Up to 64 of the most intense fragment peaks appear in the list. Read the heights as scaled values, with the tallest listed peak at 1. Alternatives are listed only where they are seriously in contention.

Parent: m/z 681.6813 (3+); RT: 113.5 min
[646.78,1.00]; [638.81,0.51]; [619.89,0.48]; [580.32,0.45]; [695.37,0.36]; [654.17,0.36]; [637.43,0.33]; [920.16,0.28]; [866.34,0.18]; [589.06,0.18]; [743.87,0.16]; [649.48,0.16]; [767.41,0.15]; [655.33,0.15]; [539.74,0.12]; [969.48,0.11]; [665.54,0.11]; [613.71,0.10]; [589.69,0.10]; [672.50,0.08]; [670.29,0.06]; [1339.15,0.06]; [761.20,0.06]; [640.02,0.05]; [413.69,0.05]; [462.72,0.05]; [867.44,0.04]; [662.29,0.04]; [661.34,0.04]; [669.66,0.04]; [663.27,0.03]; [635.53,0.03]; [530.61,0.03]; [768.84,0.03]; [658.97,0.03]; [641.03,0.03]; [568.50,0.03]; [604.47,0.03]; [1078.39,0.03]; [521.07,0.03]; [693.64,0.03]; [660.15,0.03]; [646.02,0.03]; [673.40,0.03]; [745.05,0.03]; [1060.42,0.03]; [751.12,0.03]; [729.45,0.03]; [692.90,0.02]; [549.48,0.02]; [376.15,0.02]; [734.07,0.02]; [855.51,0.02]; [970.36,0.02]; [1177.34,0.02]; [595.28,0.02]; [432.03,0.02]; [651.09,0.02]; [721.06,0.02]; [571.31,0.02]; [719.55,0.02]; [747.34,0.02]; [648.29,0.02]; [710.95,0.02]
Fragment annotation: 638.81: b10++, 580.32: b9-H2O++, 695.37: b11++, 654.17: y6, 920.16: b15++, 866.34: y8, 589.06: b9++, 743.87: b12++, 767.41: y7, 655.33: y6 13C, 539.74: b8++, 969.48: b16++, 867.44: y8 13C, 1078.39: b8, 1060.42: b8-H2O, 1177.34: b9, 432.03: b2, 747.34: b5
Assignment: (tmt)-DSAMIDDTVVIPSHQVS (99%)
Mods: a TMT 6/10/11-plex tag on the N-terminus; Molecular formula: C84[13C]4H144N21[15N]O31S; Theoretical neutral mass: 2042.0193 Da; Explained intensity: 47%; Backbone bonds with an ion: 9 of 16; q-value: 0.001; Protein: Ankyrin-2 (Ank2, Q8C8R3); Observed mass: 2042.022 Da; Residues whose order the peaks leave open: D1-S2, A3-I5, D6-T8, S13-Q15

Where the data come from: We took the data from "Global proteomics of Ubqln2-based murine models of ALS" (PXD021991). Organisms in this study: Homo sapiens and Mus musculus. Conditions of this sample: material: hippocampus; tmt channels: Ubqln2 knockout and wild type littermates mixed; method: TMT10-plex SPS-MS3, Orbitrap Fusion; fraction: 7. Cleaved with trypsin. The method of fragmentation was CID. Low-resolution MS/MS; allow 0.5 m/z on fragment masses.